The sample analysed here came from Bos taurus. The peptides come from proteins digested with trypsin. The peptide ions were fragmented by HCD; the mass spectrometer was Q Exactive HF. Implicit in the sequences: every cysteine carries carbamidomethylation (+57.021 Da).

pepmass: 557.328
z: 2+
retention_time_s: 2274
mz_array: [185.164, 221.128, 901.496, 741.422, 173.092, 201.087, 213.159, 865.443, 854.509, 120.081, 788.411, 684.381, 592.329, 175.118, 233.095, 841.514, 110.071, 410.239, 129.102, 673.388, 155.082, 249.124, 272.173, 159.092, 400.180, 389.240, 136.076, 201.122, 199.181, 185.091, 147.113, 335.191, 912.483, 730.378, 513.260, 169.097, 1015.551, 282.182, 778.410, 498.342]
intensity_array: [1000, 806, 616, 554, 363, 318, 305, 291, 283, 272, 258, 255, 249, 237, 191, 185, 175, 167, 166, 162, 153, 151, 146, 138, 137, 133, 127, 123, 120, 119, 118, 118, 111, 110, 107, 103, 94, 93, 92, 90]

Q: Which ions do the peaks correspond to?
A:
- 185.164: a2
- 901.496: y8
- 213.159: b2
- 788.411: y7
- 129.102: y1-18
- 673.388: y6
- 400.180: internal LDGN
- 389.240: y3
- 147.113: y1

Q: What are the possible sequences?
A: VILDGNILEK [99%]
Probably mixed in: TFSWASVTSK, charge 2, m/z 557.28; its peaks: b2 249.124, y3 335.191, y6 592.329, y7 778.410, y8 865.443